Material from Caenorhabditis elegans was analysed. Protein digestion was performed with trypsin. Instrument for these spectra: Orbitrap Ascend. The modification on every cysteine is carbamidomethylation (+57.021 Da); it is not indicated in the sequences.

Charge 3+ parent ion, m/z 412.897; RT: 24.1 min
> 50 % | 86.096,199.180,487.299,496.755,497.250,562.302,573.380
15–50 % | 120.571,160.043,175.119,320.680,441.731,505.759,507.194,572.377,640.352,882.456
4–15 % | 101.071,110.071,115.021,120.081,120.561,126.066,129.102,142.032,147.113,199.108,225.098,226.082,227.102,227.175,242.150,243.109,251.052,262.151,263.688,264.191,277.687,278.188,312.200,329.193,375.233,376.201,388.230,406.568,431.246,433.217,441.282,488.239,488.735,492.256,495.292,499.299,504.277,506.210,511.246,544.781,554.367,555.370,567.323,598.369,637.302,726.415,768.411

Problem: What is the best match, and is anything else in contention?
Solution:
#1 LLQNQH(ox)VNVR [strong, 90%]

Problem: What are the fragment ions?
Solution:
m/z 86.096: imm(L/I)
m/z 101.071: imm(Q)
m/z 110.071: imm(H)
m/z 175.119: y1
m/z 199.180: a2
m/z 227.175: b2
m/z 242.150: int. LQ
m/z 243.109: int. QN
m/z 320.680: y5++
m/z 388.230: y3
m/z 433.217: y7-NH3++
m/z 441.731: y7++
m/z 487.299: y4
m/z 497.250: y8-NH3++
m/z 505.759: y8++
m/z 562.302: y9++
m/z 640.352: y5
m/z 768.411: y6
m/z 882.456: y7

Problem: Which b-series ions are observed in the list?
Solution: b2.